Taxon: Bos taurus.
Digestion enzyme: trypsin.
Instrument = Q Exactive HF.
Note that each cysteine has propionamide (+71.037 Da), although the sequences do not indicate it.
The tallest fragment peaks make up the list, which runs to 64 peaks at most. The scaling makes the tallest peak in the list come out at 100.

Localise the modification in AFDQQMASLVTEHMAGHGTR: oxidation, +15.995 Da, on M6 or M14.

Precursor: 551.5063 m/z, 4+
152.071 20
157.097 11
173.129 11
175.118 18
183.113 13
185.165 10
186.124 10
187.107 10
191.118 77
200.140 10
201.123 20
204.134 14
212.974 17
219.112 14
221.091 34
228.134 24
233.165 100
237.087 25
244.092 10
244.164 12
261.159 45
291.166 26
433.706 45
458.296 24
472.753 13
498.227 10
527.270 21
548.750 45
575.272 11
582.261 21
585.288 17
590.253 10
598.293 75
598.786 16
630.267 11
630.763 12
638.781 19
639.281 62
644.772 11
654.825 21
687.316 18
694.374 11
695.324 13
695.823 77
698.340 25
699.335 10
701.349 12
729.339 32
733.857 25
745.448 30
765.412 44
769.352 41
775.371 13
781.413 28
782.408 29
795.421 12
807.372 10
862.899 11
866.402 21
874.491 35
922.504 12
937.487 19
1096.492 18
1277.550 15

The modification is placed on M6, which gives AFDQQM(+15.99)ASLVTEHMAGHGTR. The observation of y8++ at 433.706, y10++ at 548.750 and y7+ at 729.339 is consistent with M6 and inconsistent with M14.

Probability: 0.99
Interpreted peaks: 191.118 is a2+, 548.750 is y10++, 433.706 is y8++, 729.339 is y7+, 698.340 is y13++, 733.857 is y14++, 527.270 is y5+, 866.402 is y8+, 654.825 is y12++, 1096.492 is y10+, 175.118 is y1+, 219.112 is b2+, 862.899 is y16-NH3++, 590.253 is b5+, 498.227 is y9++, 807.372 is y15++